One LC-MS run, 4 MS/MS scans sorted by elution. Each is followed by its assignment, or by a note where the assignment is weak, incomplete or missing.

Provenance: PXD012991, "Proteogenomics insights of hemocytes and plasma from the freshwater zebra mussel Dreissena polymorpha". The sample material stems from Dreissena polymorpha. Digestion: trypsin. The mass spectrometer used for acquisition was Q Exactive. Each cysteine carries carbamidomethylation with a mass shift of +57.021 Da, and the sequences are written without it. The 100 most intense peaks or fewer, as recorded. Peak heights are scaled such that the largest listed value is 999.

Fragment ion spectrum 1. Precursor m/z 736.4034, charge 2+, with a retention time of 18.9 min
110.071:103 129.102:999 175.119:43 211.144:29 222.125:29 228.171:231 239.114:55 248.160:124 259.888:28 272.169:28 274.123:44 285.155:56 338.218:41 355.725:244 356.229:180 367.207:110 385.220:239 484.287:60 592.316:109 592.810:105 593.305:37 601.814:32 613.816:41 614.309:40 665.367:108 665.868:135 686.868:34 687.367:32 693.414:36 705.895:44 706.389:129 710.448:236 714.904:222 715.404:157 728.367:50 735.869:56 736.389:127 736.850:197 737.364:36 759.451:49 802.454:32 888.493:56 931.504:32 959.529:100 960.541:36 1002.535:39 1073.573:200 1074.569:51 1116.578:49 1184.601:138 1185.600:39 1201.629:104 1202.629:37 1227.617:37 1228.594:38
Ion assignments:
248.160 y2
385.220 y3
484.287 y4
759.451 y6
888.493 y7
959.529 y8
1073.573 y9
1201.629 y10
686.868 y11^2+
129.102 y1-H2O
367.207 y3-H2O
1184.601 y10-NH3
592.316 y10-H2O^2+
110.071 immonium H
687.367 y11^2+ isotope
960.541 y8 isotope
1074.569 y9 isotope
1185.600 y10-NH3 isotope
1202.629 y10 isotope
ID: VK(+43.01)QNAEFKVHTK (outside chance); VKQNAEFK(+43.01)VHTK (outside chance); (+43.01)-VKQNAEFKVHTK (outside chance)
Same sequence; the site is what is uncertain.

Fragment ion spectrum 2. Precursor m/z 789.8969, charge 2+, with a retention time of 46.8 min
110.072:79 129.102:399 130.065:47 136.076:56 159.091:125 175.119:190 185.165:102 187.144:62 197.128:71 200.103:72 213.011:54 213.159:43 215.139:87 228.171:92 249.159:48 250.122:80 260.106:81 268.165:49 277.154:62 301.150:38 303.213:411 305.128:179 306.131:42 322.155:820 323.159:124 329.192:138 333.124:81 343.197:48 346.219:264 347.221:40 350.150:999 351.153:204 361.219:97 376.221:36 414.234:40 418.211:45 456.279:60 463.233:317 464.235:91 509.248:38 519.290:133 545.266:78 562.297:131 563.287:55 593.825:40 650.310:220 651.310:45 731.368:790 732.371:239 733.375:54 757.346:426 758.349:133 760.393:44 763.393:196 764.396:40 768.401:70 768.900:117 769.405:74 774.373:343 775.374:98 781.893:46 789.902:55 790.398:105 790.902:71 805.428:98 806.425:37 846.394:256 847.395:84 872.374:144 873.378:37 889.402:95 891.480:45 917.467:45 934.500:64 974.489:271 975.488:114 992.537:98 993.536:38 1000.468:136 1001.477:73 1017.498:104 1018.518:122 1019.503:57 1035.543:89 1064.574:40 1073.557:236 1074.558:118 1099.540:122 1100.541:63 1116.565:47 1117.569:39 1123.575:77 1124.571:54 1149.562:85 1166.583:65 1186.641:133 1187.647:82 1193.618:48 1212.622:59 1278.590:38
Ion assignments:
175.119 y1
346.219 y2
774.373 y6
889.402 y7
1116.565 y9
350.150 b2
463.233 b3
562.297 b4
805.428 b6
1017.498 b8
329.192 y2-NH3
545.266 y4-NH3
757.346 y6-NH3
872.374 y7-NH3
1099.540 y9-NH3
1212.622 y10-NH3
1000.468 b8-NH3
322.155 a2
789.902 parent^2+
185.165 internal IV-CO
213.159 internal IV
228.171 internal VK
249.159 internal YI-CO
277.154 internal YI
343.197 internal VKD
376.221 internal YIV
456.279 internal IVKD
136.076 immonium Y
159.091 immonium W
323.159 a2 isotope
347.221 y2 isotope
351.153 b2 isotope
464.235 b3 isotope
758.349 y6-NH3 isotope
775.374 y6 isotope
806.425 b6 isotope
873.378 y7-NH3 isotope
1001.477 b8-NH3 isotope
1100.541 y9-NH3 isotope
1117.569 y9 isotope
ID: WYIVKDPDTDK(+43.01)R (probable)

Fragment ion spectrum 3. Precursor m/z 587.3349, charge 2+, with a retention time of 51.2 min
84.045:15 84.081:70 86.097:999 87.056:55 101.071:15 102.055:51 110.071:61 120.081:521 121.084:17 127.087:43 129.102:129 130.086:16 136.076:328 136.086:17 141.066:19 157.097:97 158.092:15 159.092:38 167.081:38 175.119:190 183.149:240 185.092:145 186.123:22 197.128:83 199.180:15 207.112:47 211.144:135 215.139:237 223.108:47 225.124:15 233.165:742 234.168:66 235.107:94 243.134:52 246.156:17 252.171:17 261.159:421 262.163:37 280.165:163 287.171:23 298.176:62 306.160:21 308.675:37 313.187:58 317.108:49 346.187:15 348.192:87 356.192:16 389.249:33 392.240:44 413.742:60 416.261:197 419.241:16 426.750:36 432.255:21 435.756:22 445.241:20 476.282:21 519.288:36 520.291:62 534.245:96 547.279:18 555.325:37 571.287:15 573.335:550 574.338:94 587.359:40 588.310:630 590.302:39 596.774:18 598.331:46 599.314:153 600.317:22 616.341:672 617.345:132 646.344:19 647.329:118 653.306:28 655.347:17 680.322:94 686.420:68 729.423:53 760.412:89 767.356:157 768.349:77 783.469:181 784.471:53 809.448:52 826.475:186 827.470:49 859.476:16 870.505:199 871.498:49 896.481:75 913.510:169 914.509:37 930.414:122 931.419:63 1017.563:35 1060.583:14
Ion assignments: none
ID: no peptide assigned

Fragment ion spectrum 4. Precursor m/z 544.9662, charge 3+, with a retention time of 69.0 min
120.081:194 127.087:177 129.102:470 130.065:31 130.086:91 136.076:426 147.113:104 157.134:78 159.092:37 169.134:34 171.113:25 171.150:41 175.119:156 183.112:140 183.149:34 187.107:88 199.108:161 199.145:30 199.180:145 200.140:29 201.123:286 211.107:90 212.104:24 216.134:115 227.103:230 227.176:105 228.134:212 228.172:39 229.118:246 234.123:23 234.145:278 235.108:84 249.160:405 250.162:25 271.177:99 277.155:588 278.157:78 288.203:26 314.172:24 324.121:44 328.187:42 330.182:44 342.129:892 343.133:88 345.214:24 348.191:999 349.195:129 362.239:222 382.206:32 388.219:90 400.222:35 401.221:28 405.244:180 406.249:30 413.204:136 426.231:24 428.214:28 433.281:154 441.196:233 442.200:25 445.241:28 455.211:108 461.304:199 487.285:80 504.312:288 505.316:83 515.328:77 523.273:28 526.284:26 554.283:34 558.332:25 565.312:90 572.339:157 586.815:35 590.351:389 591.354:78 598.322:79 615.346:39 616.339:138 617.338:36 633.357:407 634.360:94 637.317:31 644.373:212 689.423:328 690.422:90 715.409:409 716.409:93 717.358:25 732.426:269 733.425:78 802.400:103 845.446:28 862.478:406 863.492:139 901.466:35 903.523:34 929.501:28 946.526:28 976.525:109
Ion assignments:
147.113 y1
234.145 y2
405.244 y3
504.312 y4
633.357 y5
732.426 y6
946.526 y8
586.815 y10^2+
277.155 b2
348.191 b3
558.332 b5
802.400 b7
901.466 b8
129.102 y1-H2O
130.086 y1-NH3
216.134 y2-H2O
388.219 y3-NH3
487.285 y4-NH3
615.346 y5-H2O
616.339 y5-NH3
715.409 y6-NH3
929.501 y8-NH3
330.182 b3-H2O
249.160 a2
171.150 internal VV-CO
199.108 internal PE-CO
199.145 internal VV
201.123 internal VE-CO
211.107 internal VE-H2O
227.103 internal PE
229.118 internal VE
235.108 internal YA
271.177 internal VK(+43.01)
314.172 internal DVV
324.121 internal PED-H2O
328.187 internal VVE
342.129 internal PED
382.206 internal EVK(+43.01)-H2O
400.222 internal EVK(+43.01)
441.196 internal PEDV
455.211 internal LPED
136.076 immonium Y
250.162 a2 isotope
278.157 b2 isotope
343.133 internal PED isotope
349.195 b3 isotope
406.249 y3 isotope
442.200 internal PEDV isotope
505.316 y4 isotope
617.338 y5-NH3 isotope
634.360 y5 isotope
716.409 y6-NH3 isotope
733.425 y6 isotope
ID: IYALPEDVVEVK(+43.01)SK (probable)